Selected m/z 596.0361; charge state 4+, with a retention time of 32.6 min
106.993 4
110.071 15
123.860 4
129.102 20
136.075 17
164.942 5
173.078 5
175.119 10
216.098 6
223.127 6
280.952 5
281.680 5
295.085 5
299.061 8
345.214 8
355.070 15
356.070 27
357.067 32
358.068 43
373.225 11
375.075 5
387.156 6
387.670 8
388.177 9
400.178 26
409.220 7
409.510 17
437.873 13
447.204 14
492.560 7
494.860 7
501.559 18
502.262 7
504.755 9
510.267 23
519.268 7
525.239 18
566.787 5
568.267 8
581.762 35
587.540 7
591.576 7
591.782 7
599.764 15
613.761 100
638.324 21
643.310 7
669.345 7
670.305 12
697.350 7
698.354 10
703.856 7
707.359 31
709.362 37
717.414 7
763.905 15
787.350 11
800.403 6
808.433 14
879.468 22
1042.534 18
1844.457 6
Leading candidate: GC(cam)RREDM(ox)APHIYAVAQTAYR 0.99
Chemical formula: C100H157N33O31S2 | Intensity explained: 45% | Backbone bonds with an ion: 10 of 19
Interpreted peaks: immonium H at 110.071, immonium Y at 136.075, y1 at 175.119, b6 2+ at 387.670, y3 at 409.220, b10 3+ at 409.510, b11 3+ at 447.204, b12 3+ at 501.559, y4 at 510.267, b13 3+ at 525.239, p-NH3 4+ at 591.782, b10 2+ at 613.761, y5 at 638.324, b11 2+ at 670.305, y6 at 709.362, b13 2+ at 787.350, y7 at 808.433, y8 at 879.468, y9 at 1042.534

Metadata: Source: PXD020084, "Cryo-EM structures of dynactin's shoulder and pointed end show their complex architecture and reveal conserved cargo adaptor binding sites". Species sampled: Homo sapiens. Protein cleavage by trypsin. Spectra were acquired on Orbitrap Fusion Lumos.